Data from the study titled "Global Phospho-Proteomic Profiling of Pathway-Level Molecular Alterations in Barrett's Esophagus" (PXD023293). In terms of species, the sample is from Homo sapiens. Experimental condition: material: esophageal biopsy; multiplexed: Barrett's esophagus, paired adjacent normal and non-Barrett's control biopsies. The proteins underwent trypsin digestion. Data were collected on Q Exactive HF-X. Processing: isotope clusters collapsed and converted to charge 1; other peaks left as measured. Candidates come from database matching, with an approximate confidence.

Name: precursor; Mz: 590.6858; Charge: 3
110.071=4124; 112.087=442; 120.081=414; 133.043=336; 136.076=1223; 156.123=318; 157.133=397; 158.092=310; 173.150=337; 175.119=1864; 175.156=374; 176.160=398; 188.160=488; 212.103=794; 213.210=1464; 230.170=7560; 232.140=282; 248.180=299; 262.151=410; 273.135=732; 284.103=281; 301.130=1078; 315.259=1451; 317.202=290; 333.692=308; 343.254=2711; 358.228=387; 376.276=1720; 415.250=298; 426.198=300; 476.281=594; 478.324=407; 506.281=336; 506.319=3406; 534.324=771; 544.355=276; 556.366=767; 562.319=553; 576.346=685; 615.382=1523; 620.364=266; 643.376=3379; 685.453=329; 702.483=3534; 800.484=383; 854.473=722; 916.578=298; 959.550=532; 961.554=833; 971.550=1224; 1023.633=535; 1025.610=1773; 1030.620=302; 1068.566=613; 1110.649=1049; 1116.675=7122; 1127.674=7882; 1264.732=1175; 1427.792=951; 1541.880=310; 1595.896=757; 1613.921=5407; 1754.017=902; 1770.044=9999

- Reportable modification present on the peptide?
  Yes. Reportable: a TMT 6/10/11-plex tag on the N-terminus and a TMT 6/10/11-plex tag on K8.

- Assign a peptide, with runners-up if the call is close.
  (+229.16)-IYHPNVDK(+229.16)LGR (99%)

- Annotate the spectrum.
  175.119 = y1 | 232.140 = y2 | 702.483 = y4 | 916.578 = y6 | 1030.620 = y7 | 1127.674 = y8 | 1264.732 = y9 | 1427.792 = y10 | 343.254 = b1 | 506.319 = b2 | 643.376 = b3 | 854.473 = b5 | 1068.566 = b7 | 158.092 = y1-NH3 | 685.453 = y4-NH3 | 800.484 = y5-NH3 | 1110.649 = y8-NH3 | 315.259 = a1 | 478.324 = a2 | 615.382 = a3 | 1770.044 = parent | 212.103 = internal PN | 273.135 = internal YH-CO | 301.130 = internal YH | 426.198 = internal PNVD | 110.071 = imm. H | 112.087 = imm. R-NH3 | 136.076 = imm. Y | 230.170 = intact tag

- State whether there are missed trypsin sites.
  The peptide has 1, after K8.

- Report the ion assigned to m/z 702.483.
  The signal at m/z 702.483 corresponds to y4, namely the last 4 residues (KLGR), charge 1+.

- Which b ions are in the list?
  b1, b2, b3, b5 and b7.